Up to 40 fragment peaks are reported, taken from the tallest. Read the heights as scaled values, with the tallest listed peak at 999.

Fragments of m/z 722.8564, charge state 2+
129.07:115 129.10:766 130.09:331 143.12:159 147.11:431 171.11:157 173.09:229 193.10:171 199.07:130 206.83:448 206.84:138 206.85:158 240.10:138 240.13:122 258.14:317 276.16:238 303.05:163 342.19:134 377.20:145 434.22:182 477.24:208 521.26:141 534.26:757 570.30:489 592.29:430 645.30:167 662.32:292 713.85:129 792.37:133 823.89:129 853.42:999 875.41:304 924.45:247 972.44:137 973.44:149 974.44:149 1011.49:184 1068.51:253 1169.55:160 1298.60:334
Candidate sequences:
1. GGARVEPADASGTEK [high, 99%]
Modifications: none
Chemical formula: C58H97N19O24
Monoisotopic mass: 1443.6954 Da
Precursor error: +2.0 ppm
Intensity explained: 60%
Bonds covered: 8 of 14
Protein: 4-trimethylaminobutyraldehyde dehydrogenase (ALDH9A1, P49189)
Species: Homo sapiens
Residues whose order the peaks leave open: G1-R4, V5-E6, P7-D9
Assigned peaks:
b9: 853.42
y1-H2O: 129.10
b6: 570.30
y1: 147.11
y6: 592.29
b14: 1298.60
y1-NH3: 130.09
y2-H2O: 258.14
y9: 875.41
b12: 1068.51
b10: 924.45
y2: 276.16
b11: 1011.49
y4: 434.22
b13: 1169.55
y3: 377.20
y5: 521.26
b4: 342.19
parent-H2O 2+: 713.85
GA internal: 129.07

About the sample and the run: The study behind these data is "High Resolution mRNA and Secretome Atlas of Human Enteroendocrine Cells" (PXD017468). This one is from Homo sapiens. Conditioned medium collected 24 h after 10 µM forskolin stimulation; 10 kDa filtrate peptides desalted by C18 and SCX STAGE tips; nano-LC on Poroshell C18 (95 min gradient), Orbitrap HF-X, data-dependent top-15 HCD. Protease used: trypsin. The fragmentation method was HCD.